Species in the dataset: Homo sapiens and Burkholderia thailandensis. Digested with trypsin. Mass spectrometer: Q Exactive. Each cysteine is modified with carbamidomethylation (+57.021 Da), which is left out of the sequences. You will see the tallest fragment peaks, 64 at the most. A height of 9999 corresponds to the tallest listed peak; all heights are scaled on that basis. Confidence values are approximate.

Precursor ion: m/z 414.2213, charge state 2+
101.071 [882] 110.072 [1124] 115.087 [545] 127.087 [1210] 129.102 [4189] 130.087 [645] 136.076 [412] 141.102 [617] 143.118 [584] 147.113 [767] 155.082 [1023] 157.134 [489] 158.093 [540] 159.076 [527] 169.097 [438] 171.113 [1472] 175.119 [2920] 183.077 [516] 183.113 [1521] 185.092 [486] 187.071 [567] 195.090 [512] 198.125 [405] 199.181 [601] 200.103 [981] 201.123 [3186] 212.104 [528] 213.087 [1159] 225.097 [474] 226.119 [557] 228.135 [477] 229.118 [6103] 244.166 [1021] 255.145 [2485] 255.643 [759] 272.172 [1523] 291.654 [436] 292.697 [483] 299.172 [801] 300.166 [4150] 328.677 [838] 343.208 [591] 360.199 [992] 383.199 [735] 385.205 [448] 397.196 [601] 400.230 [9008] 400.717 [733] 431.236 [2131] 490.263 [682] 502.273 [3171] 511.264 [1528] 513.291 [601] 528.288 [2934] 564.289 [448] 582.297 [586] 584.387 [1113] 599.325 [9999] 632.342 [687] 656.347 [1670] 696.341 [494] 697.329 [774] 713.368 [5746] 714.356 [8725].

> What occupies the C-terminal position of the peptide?
Arginine, written R.

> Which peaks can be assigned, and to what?
599.325: y6
400.230: y4
714.356: y7
229.118: b2
300.166: y6^2
201.123: a2
528.288: y5
175.119: y1
255.145: y2-NH3
511.264: y5-NH3
272.172: y2
200.103: int AQ
101.071: imm. Q
697.329: y7-NH3
383.199: y4-NH3
141.102: int AP-CO
343.208: y3
582.297: y6-NH3
187.071: int DA
226.119: int GAP
158.093: y1-NH3
159.076: int DA-CO
696.341: y7-H2O
169.097: int AP
291.654: y6-NH3^2

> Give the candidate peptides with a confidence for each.
IDAQGAPR - high, 99%

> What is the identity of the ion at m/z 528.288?
m/z: 528.288 | Ion: y5 | Description: the last 5 residues (QGAPR), charge 1+